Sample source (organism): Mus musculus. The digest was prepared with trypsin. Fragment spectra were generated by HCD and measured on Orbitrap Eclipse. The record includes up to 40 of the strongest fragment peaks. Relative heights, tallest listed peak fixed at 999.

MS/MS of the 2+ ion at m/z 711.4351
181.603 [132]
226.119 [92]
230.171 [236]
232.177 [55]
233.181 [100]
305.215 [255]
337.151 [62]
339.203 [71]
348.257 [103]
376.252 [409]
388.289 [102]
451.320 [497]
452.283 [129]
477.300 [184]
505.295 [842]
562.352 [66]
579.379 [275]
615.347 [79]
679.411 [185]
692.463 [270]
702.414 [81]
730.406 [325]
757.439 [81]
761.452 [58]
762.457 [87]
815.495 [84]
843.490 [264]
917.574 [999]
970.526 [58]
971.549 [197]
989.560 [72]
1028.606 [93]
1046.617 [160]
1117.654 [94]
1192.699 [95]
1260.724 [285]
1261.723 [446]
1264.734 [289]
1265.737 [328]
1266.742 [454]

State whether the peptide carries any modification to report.
Yes, the peptide bears a TMTpro tag on the N-terminus and a TMTpro tag on K7.

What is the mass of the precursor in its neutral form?
Using (m/z − 1.00728) × 2, the mass is 1420.856 Da.

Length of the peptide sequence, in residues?
The peptide is 7 residues long.

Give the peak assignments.
* 226.12 = int. PQ
* 305.22 = whole tag
* 339.20 = int. PQL
* 348.26 = a1
* 376.25 = b1
* 451.32 = y1
* 477.30 = a2
* 505.30 = b2
* 562.35 = y2-NH3
* 579.38 = y2
* 692.46 = y3
* 702.41 = a4
* 730.41 = b4
* 815.50 = a5
* 843.49 = b5
* 917.57 = y5
* 971.55 = b6
* 1028.61 = y6-H2O
* 1046.62 = y6

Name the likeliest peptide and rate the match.
* [TMTpro]-AEPQLQK[TMTpro]	good

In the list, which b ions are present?
b1, b2, b4, b5 and b6.

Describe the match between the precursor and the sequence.
Theory gives m/z 711.4340; the error is then +1.5 ppm.

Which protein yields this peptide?
Beta-hexosaminidase subunit beta (Hexb, P20060), residues 99 to 105.